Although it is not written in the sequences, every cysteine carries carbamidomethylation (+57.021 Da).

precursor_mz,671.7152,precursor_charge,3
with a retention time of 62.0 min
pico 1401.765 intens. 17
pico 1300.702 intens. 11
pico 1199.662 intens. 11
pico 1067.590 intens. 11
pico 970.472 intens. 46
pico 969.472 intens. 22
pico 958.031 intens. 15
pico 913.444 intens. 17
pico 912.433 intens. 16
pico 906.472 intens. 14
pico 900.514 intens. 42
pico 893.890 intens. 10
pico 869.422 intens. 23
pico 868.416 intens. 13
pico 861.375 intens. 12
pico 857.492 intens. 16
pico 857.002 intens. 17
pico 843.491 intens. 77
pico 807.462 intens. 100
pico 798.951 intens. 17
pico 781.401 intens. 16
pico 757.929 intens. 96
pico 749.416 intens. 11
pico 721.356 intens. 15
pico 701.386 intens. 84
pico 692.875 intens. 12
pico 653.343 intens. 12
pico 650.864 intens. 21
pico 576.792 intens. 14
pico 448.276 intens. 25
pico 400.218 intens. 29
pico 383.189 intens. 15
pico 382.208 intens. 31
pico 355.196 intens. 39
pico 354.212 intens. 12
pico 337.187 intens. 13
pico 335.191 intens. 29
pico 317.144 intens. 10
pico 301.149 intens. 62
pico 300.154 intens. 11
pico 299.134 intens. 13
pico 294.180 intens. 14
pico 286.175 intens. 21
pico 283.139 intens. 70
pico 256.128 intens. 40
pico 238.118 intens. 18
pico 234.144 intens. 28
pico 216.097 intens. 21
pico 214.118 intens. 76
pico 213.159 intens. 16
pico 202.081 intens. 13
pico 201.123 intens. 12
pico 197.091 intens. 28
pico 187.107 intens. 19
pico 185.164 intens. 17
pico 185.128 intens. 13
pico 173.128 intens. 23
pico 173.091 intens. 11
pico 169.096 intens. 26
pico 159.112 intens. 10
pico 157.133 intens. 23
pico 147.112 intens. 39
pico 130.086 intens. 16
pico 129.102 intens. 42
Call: VNSVVITTNNKPQGILTSK (prob. 0.99)
Chemical formula: C87H153N25O29; Calculated mass: 2012.1266 Da; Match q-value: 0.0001; Precursor neutral mass: 2012.124 Da
Annotated peaks:
129.102 → y1-H2O
130.086 → y1-NH3
147.112 → y1
159.112 → int SV-CO
169.096 → int SV-H2O
185.164 → int VI-CO
187.107 → int SV
197.091 → b2-NH3
202.081 → int NS
213.159 → int VI
214.118 → b2
216.097 → int TN
234.144 → y2
283.139 → b3-H2O
286.175 → int SVV
299.134 → int TTN-H2O
301.149 → b3
317.144 → int TTN
335.191 → y3
354.212 → int KPQ
382.208 → b4-H2O
383.189 → b4-NH3
400.218 → b4
448.276 → y4
650.864 → y12++
692.875 → y13-NH3++
701.386 → y13++
749.416 → y14-NH3++
757.929 → y14++
798.951 → y15-NH3++
807.462 → y15++
843.491 → y8
857.002 → y16++
900.514 → y17++
1199.662 → y11
1401.765 → y13

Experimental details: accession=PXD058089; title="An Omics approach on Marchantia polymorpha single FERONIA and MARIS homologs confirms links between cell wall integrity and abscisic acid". Sample organism: Marchantia polymorpha. Sample details: run type: fraction series; material: thallus with rhizoids; pooled conditions: Tak-1, Tak-2, Mpfer-1, Mpmri-1; extract: strong cation exchange fractionation; fraction: SCX fraction 6. The protease used was trypsin. MS2 spectra: HCD, acquired on Q Exactive Plus.